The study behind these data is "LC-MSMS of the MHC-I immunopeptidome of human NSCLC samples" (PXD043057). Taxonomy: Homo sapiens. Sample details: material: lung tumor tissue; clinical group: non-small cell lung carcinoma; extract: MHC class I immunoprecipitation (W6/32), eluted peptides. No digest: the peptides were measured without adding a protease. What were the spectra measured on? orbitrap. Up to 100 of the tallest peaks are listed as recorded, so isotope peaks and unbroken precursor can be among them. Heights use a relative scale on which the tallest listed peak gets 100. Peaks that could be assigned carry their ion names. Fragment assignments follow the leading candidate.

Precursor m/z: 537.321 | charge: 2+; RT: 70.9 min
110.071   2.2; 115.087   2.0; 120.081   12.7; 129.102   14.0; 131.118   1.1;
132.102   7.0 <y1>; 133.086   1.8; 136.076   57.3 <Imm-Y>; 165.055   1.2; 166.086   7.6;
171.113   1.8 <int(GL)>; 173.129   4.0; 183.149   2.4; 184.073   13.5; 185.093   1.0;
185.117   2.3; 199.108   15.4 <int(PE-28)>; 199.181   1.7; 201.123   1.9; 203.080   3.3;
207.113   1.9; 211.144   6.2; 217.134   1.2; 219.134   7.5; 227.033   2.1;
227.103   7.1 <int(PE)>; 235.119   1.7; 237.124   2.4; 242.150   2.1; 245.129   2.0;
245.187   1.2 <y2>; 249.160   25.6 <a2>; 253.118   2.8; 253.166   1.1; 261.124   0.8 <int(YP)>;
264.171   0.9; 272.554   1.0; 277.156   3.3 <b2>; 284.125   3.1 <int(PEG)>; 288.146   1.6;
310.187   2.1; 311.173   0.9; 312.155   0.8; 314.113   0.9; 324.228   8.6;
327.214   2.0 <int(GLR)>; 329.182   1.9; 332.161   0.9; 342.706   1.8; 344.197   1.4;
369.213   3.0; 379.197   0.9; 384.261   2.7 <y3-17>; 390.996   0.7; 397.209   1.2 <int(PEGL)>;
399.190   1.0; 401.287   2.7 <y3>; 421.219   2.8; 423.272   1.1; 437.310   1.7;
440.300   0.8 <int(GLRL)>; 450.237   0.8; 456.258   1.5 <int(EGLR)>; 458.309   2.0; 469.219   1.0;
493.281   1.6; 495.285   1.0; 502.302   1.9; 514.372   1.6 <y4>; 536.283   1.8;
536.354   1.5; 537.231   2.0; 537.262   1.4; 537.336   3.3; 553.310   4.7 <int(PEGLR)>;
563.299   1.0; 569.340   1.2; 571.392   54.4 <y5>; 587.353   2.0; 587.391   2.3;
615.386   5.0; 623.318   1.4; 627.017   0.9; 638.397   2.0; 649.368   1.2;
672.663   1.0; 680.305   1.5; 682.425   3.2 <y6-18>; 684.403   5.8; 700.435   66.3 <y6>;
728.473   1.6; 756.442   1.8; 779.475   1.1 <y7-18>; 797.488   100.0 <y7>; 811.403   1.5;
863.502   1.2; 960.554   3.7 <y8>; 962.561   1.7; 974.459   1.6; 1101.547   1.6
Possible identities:
  LYPEGLRLL, 99%
Modified residues: none
Formula: C51H84N12O13
Calculated mass: 1072.6281 Da
Intensity explained: 66%
Stretches of unproven order: none